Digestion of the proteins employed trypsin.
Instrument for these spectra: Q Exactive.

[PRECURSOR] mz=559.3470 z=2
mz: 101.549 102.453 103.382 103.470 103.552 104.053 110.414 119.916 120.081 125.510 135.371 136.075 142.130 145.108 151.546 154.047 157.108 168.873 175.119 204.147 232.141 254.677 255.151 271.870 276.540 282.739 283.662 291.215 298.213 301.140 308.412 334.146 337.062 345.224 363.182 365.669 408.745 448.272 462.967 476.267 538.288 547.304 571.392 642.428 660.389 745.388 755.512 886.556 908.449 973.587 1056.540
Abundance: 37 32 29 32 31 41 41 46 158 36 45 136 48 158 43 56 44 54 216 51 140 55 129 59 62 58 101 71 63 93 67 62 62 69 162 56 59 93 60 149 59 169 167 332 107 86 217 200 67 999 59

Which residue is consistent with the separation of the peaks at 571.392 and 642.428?
Delta = 71.036; match: alanine (A) (residue mass 71.037).

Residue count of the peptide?
Residues: 9.

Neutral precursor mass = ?
Result 1116.679 Da; calc: (m/z − 1.00728) × 2.

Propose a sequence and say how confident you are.
(+144.10)-SMLALLLGR, 0.99

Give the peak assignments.
immonium M (104.053) | whole tag (145.108) | y1-H2O+ (157.108) | y1+ (175.119) | a1+ (204.147) | b1+ (232.141) | LAL internal (298.213) | y3+ (345.224) | b2+ (363.182) | a3+ (448.272) | b3+ (476.267) | b4+ (547.304) | y5+ (571.392) | y6+ (642.428) | b5+ (660.389) | y7+ (755.512) | b7+ (886.556)

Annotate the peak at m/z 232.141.
The peak at m/z 232.141 comes from b1+, that is, the first residue (S), charge 1+.

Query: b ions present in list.
b1, b2, b3, b4, b5 and b7.

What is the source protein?
DCN1-like protein 5 (Dcun1d5, Q9CXV9), residues 164 to 172.